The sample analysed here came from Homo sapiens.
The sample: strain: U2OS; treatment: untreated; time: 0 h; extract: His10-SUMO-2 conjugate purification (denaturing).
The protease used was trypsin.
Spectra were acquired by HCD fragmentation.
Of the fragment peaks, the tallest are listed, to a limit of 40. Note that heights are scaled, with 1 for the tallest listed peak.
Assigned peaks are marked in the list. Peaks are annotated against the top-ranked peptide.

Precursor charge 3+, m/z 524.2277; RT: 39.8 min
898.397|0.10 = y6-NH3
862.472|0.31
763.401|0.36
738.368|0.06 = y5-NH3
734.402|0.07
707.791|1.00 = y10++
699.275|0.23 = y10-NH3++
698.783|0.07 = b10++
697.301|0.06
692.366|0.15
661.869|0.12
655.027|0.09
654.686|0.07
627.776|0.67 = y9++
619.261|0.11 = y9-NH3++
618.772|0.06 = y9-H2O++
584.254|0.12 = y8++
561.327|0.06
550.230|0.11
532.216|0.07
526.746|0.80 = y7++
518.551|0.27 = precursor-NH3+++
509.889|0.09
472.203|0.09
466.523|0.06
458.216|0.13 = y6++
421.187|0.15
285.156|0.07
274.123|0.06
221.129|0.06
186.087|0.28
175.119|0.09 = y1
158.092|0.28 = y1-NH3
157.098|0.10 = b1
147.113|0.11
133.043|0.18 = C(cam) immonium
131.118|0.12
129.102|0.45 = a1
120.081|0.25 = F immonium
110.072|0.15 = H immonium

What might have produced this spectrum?
[Carbamyl]-LC[Carbamidomethyl]SDHC[Carbamidomethyl]FNRYR (99%)

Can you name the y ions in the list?
y1, y6, y7, y8, y9 and y10.

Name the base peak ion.
At m/z 707.791: y10++, corresponding to the last 10 residues (CSDHCFNRYR), charge 2+.

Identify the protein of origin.
Zinc finger MYM-type protein 2 (ZMYM2, Q9UBW7), residues 447 to 457.

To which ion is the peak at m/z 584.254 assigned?
The ion observed at m/z 584.254 is y8++. It represents the last 8 residues (DHCFNRYR), charge 2+.